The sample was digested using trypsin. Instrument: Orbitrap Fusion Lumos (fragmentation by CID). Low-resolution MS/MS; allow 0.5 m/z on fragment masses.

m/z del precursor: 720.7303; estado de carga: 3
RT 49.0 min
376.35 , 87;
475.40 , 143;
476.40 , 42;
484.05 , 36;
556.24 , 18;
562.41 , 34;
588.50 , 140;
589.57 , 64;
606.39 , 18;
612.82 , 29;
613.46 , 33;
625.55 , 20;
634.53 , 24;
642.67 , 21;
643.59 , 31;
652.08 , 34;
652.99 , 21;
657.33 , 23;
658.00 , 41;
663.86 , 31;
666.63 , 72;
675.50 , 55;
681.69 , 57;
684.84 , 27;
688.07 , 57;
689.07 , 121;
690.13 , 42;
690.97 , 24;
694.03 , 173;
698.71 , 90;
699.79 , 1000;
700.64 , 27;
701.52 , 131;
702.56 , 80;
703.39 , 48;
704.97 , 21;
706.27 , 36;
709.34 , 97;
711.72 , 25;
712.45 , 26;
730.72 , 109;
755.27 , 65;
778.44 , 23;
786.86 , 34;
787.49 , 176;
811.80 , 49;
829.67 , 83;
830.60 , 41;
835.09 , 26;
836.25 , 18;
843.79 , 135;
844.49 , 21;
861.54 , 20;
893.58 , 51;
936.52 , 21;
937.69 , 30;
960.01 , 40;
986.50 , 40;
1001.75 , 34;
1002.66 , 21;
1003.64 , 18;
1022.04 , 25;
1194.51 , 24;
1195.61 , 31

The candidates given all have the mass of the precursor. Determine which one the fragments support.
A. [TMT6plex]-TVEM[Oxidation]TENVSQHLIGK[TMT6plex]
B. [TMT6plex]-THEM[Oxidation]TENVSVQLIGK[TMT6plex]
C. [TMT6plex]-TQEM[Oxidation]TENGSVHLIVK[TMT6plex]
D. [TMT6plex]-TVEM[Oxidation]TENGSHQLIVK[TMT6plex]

D ([TMT6plex]-TVEM[Oxidation]TENGSHQLIVK[TMT6plex]).

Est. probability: 0.99
Ion assignments:
y1: 376.35
y2: 475.40
y3: 588.50
y4: 701.52
y5: 829.67
b6: 936.52
b11(2+): 730.72
b13(2+): 843.79
y2 13C: 476.40
y3 13C: 589.57
y5 13C: 830.60